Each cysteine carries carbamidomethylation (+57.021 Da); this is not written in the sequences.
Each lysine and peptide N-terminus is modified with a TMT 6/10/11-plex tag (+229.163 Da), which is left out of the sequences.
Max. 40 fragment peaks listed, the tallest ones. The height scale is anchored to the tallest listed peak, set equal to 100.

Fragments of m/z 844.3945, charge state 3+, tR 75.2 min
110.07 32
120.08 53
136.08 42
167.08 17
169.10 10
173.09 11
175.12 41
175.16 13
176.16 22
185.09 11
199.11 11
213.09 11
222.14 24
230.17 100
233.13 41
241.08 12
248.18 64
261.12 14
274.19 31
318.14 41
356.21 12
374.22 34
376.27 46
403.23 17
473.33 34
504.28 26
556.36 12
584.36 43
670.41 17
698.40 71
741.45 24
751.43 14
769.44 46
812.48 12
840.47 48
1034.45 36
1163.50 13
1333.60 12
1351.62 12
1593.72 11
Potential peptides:
- GSPLNAAPYGIESMS(+79.97)QDTEVR	75%
- GSPLNAAPYGIES(+79.97)MSQDTEVR	20%
The site of the modification is ambiguous.
Species: Homo sapiens | Precursor neutral mass: 2530.162 Da
Matched peaks under the best match: imm(Y) 136.08 | int. SP-18 167.08 | int. AP 169.10 | y(1) 175.12 | int. SP 185.09 | tag ion 230.17 | int. PY-28 233.13 | int. PY 261.12 | y(2) 274.19 | int. PYG 318.14 | b(2)-18 356.21 | b(2) 374.22 | y(3) 403.23 | y(4) 504.28 | a(4) 556.36 | b(4) 584.36 | a(5) 670.41 | b(5) 698.40 | a(6) 741.45 | b(6)-18 751.43 | b(6) 769.44 | a(7) 812.48 | b(7) 840.47 | y(9)-98 1034.45 | y(10)-98 1163.50 | y(12)-98 1333.60 | y(14)-98 1593.72

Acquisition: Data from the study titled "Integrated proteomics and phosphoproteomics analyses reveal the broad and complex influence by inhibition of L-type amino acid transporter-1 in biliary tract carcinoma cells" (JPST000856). Source species: Homo sapiens. Sample conditions: strain: KKU-213; material: biliary tract cancer cells; extract: IMAC phosphopeptide enrichment. Proteins were subjected to digestion with trypsin. These spectra were measured on Q Exactive.